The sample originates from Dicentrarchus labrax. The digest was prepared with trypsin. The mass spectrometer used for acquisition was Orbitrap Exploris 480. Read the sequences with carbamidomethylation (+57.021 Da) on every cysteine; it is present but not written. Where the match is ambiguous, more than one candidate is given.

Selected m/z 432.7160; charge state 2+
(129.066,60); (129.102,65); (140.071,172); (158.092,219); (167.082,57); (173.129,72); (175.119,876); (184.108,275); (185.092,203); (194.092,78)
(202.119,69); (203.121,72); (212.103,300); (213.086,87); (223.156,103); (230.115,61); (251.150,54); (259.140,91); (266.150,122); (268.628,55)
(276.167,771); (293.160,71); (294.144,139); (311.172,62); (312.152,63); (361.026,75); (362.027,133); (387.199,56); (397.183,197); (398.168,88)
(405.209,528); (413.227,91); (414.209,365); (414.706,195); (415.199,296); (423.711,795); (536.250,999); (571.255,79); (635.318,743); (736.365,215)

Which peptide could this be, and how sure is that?
QTVMETR [high]

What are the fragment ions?
y1-17 158.092, y1 175.119, a2 202.119, b2-18 212.103, b2-17 213.086, b2 230.115, y2-17 259.140, y4(2+) 268.628, y2 276.167, b3-18 311.172, b3-17 312.152, y3-18 387.199, y3 405.209, p-18(2+) 423.711, y4 536.250, b5-18 571.255, y5 635.318, y6 736.365

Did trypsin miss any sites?
Missed sites: 0.